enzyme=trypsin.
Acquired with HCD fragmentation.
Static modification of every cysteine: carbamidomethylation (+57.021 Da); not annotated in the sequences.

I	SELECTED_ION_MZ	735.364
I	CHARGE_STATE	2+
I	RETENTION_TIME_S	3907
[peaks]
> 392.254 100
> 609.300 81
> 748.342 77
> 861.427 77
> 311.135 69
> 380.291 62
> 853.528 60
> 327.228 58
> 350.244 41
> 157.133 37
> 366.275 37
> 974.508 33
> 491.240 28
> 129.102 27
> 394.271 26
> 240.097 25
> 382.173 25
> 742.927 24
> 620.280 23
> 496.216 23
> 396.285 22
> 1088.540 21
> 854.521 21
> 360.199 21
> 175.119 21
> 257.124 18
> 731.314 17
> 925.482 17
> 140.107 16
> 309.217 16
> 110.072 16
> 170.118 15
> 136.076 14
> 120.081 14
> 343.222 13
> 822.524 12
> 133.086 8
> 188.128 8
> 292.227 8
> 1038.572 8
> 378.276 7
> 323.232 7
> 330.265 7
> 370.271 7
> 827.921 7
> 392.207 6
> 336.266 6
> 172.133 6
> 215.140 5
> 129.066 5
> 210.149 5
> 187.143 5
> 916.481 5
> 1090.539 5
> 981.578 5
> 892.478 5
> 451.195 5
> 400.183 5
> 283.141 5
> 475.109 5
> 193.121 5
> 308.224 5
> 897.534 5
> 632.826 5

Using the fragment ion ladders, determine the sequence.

The neutral mass of the precursor (m/z 735.364, 2+) is 1468.713 Da.

y series, C-terminal residue first, counted from water plus a proton (19.018):
y1 175.119: +156.101 = R
y3 360.199: +185.080 = a gap (could be A + N, or G + Q, in either order)
y4 491.240: +131.041 = M
y5 620.280: +129.040 = E
y6 748.342: +128.062 = Q
y7 861.427: +113.085 = L/I
y8 974.508: +113.081 = L/I
y9 1088.540: +114.032 = N
Last y ion to whole peptide (MH+): 381.18 = unidentified residues

b ladder from the N-terminus, baseline proton = 1.007:
b ion 240.097: +239.090 = unidentified residues
b ion 311.135: +71.038 = A
b ion 382.173: +71.038 = A
b ion 496.216: +114.043 = N
b ion 609.300: +113.084 = L/I

Combined: {239.090}AANLLQEM{185.080}R. These steps give only the mass of each gap. Read L as L or I.

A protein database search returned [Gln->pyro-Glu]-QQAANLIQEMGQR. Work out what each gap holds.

[Gln->pyro-Glu]-QQ weighs 239.091, for the gap of 239.090.
GQ weighs 185.080, for the gap of 185.080.
Peptide mass: 1468.709 Da (calculated).

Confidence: near certain
What each peak is: 175.119 -> y1 | 240.097 -> b2 | 257.124 -> AAN internal | 283.141 -> a3 | 311.135 -> b3 | 360.199 -> y3 | 382.173 -> b4 | 491.240 -> y4 | 496.216 -> b5 | 609.300 -> b6 | 620.280 -> y5 | 731.314 -> y6-NH3 | 748.342 -> y6 | 861.427 -> y7 | 974.508 -> y8 | 1088.540 -> y9